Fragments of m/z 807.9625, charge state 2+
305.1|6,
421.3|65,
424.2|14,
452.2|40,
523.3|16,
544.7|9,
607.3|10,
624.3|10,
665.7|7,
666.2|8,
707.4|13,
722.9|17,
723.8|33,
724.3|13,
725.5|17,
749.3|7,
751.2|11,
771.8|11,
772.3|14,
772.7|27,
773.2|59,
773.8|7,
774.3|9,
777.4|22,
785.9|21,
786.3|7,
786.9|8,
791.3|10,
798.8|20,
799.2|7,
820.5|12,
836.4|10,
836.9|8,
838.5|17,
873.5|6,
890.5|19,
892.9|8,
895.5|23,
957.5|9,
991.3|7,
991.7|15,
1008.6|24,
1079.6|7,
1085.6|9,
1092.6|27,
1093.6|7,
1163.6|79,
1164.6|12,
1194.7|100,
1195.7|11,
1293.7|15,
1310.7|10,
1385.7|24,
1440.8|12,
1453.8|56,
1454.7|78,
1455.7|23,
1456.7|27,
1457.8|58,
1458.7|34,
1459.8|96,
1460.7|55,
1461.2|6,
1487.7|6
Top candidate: [TMTpro]-FATTLGIADVFR (secure)
Mods: a TMTpro tag on the N-terminus | Calculated monoisotopic mass: 1613.9102 Da | Precursor error: +0.2 ppm | Bonds covered: 11 of 11 | Protein match: Siderophore biosynthesis non-ribosomal peptide synthetase modules (KY5_3423, A0A291Q9R1) | Location: 1034-1045 | Protein's organism: Streptomyces formicae
Peak identities: y2-NH3 (305.1), y3 (421.3), a1 (424.2), b1 (452.2), b2 (523.3), y5 (607.3), b3 (624.3), b4-H2O (707.4), b4 (725.5), y7 (777.4), precursor-H2O(2+) (798.8), b5-H2O (820.5), b5 (838.5), y8-NH3 (873.5), y8 (890.5), b6 (895.5), b7 (1008.6), b8 (1079.6), y10 (1092.6), y10 M+1 (1093.6), y11 (1163.6), y11 M+1 (1164.6), b9 (1194.7), b9 M+1 (1195.7), b10 (1293.7), b11 (1440.8)

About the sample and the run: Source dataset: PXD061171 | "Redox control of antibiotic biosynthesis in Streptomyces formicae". Species of origin: Streptomyces formicae. Sample details: material: whole-cell biomass; medium: SFM agar; time: 5 days growth. The proteins had been digested by trypsin. Spectra were acquired by CID fragmentation; the instrument was Orbitrap Eclipse. Low-resolution MS/MS; allow 0.5 m/z on fragment masses.